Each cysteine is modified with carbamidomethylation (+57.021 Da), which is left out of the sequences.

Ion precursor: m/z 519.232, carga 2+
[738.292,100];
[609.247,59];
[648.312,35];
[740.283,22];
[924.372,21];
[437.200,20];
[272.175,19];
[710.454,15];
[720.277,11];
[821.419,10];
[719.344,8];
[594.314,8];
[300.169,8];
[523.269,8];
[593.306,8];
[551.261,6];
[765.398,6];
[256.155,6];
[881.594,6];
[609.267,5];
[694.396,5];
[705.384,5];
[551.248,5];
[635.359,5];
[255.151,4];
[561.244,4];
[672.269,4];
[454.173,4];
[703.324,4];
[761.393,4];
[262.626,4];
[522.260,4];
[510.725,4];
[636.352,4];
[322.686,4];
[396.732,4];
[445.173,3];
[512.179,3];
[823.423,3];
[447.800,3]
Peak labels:
y3: 437.200
y5: 609.247
y6: 738.292
y7: 924.372
b2: 300.169
y6-H2O: 720.277
y7-NH3²⁺: 454.173
a2: 272.175
Leading candidate: LWEGDMMR (confident)
Elemental formula: C44H68N12O13S2
Monoisotopic mass: 1036.4470 Da
Explained intensity: 53%
Protein match: Phosphoribosylaminoimidazole-succinocarboxamide synthase (purC, Q57DR3)
Position in protein: 183-190
Order taken from the database: G4-D5, M6-R8

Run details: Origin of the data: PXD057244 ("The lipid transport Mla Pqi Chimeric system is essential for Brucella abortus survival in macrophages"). The material is from Brucella abortus. The study characterises Mpc, a lipid transport complex with homology to the Mla and Pqi systems, in Brucella abortus, looking at its roles in envelope stress tolerance, macrophage survival and outer membrane vesicle lipid composition. This proteomics dataset is a Strep-tag pull-down of MpcA from a strain carrying chromosomal MpcA-StrepTag, used to identify its interaction partners. The sample: material: cell lysate; extract: Strep-tag affinity pull-down of MpcA (MagStrep XT beads). Enzyme: trypsin. Instrument of acquisition: timsTOF Pro.